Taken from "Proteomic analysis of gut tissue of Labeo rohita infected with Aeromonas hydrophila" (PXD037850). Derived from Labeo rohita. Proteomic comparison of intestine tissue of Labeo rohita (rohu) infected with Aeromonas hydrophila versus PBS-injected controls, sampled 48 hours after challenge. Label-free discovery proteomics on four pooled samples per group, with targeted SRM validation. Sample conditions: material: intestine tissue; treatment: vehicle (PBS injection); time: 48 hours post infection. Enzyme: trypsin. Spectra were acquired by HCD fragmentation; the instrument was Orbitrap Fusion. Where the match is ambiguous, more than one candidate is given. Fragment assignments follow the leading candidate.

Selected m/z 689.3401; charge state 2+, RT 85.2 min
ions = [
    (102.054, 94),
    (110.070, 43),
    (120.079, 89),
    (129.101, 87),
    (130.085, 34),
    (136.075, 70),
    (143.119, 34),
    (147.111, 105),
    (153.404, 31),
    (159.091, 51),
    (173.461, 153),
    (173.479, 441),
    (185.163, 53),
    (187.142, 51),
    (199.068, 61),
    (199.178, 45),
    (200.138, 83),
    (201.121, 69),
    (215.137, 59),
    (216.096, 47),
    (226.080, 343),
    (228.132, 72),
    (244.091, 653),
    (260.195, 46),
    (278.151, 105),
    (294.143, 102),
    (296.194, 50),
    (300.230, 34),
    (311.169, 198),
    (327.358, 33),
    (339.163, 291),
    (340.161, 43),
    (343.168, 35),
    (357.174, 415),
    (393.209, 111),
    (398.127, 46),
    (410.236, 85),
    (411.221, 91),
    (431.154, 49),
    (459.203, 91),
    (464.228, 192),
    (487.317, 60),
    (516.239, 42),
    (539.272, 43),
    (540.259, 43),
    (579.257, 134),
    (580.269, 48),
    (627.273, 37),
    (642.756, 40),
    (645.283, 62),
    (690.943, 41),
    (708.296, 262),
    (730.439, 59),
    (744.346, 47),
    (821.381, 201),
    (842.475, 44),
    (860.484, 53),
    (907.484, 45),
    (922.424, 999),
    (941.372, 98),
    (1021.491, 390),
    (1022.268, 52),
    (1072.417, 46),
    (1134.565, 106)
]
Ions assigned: 922.424 = y7, 244.091 = b2, 357.174 = b3, 1021.491 = y8, 226.080 = b2-H2O, 339.163 = b3-H2O, 708.296 = y5, 821.381 = y6, 464.228 = y3, 579.257 = y4, 1134.565 = y9, 278.151 = y2, 147.111 = y1, 102.054 = a1, 459.203 = TIED internal, 129.101 = y1-H2O, 200.138 = NL-CO internal, 228.132 = NL internal, 201.121 = VT internal, 215.137 = TI internal, 159.091 = immonium W, 187.142 = TI-CO internal, 431.154 = EDW internal, 216.096 = a2, 539.272 = b5-H2O, 540.259 = b5-NH3, 130.085 = y1-NH3
Sequence: ENLVTIEDWMK [high, 99%]
Modifications: none
Elemental formula: C61H96N14O20S
Theoretical neutral mass: 1376.6646 Da
Precursor mass error: +0.8 ppm
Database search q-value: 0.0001